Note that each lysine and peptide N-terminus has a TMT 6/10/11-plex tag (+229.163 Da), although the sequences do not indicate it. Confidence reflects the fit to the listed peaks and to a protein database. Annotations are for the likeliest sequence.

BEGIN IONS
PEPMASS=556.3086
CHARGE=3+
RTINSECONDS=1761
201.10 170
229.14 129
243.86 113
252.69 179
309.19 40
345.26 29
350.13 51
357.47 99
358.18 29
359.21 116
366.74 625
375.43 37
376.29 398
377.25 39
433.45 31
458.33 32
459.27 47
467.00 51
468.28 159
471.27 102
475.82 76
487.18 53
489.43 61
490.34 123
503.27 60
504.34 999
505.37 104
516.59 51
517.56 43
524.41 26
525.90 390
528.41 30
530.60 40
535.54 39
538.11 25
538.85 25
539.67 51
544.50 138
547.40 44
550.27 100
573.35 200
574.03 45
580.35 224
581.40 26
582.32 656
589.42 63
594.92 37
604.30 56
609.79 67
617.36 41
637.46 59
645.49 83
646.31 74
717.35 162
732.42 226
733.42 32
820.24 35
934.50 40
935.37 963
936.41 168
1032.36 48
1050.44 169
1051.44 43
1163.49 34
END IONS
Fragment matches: y1 +K (376.29); y2 +Q (504.34); y2++ (252.69); y3 +I (617.36); y3++ (309.19); y4 +D (732.42); y4++ (366.74); y5++ +W[Dioxidation] (475.82); b3 +SAD (503.27); b4 +T (604.30); b5 +L (717.35); b6 +W[Dioxidation] (935.37); b6++ (468.28); b7 +D (1050.44); b7++ (525.90); b8 +I (1163.49); b8++ (582.32); b5-H2O++ (350.13); b6-H2O++ (459.27); b8-H2O++ (573.35); b5++ or y1-NH3 (359.21); prec-H2O+++ (550.27); y1 iso1 (377.25); y2 iso1 (505.37); y4 iso1 (733.42); b6 iso1 (936.41); b7 iso1 (1051.44)
Best hit: SADTLW[Dioxidation]DIQK
Chance of being right: 90%
Competing matches: n/a
Modified residues: dioxidation on W6
Calculated mass: 1665.8979 Da
Backbone bonds with an ion: 7 of 9
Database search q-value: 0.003
Protein: L-lactate dehydrogenase B chain (LDHB, P07195)
Residues: 320-329
Taxon: Homo sapiens
Precursor neutral mass: 1665.904 Da

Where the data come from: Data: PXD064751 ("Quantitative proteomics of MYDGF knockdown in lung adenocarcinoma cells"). Species: Homo sapiens. Cleaved with trypsin. Instrument = Orbitrap Fusion Lumos; fragmentation = CID. Fragment tolerance: 0.5 m/z.